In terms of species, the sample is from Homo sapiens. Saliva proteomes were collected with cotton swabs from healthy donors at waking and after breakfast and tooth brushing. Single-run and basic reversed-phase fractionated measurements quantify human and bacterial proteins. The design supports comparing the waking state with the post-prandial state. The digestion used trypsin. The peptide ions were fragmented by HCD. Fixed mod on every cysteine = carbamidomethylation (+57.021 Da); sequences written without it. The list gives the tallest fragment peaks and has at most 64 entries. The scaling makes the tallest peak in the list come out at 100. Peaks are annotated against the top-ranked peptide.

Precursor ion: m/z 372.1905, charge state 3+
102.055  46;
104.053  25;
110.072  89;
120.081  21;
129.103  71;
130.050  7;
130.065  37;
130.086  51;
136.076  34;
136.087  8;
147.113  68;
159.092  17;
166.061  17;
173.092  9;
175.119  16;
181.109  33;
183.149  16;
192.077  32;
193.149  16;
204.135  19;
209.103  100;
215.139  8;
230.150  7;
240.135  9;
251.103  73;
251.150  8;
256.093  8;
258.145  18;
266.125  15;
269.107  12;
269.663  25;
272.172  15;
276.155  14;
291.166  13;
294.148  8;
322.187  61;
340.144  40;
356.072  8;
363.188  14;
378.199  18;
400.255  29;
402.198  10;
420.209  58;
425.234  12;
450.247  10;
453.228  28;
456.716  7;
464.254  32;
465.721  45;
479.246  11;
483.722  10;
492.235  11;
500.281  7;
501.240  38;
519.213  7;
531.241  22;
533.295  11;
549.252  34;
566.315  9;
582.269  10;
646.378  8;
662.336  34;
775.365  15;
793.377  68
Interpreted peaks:
y1	147.113
y2	276.155
y3	363.188
y4	420.209
y5	549.252
y6	662.336
y7	793.377
y8 2+	465.721
y9 2+	501.240
b3	322.187
b4	453.228
b5	566.315
y1-H2O	129.103
y1-NH3	130.086
y2-H2O	258.145
y3-H2O 2+	173.092
y4-H2O	402.198
y5-H2O	531.241
y5-H2O 2+	266.125
y7-H2O	775.365
y8-H2O 2+	456.716
y9-H2O 2+	492.235
a4	425.234
internal-AH-CO	181.109
internal-AH	209.103
internal-HM	269.107
internal-AHM	340.144
Imm-E	102.055
Imm-M	104.053
Imm-H	110.072
Match: IAHMLEGSEK, probability 0.99
Elemental formula: C47H79N13O16S
Mass error: +0.7 ppm
Explained intensity: 65%
Bond coverage: 9 of 9
From protein: PI-PLC X domain-containing protein 1 (PLCXD1, Q9NUJ7)
Location: 107-116
Protein's organism: Homo sapiens
Stretches of unproven order: none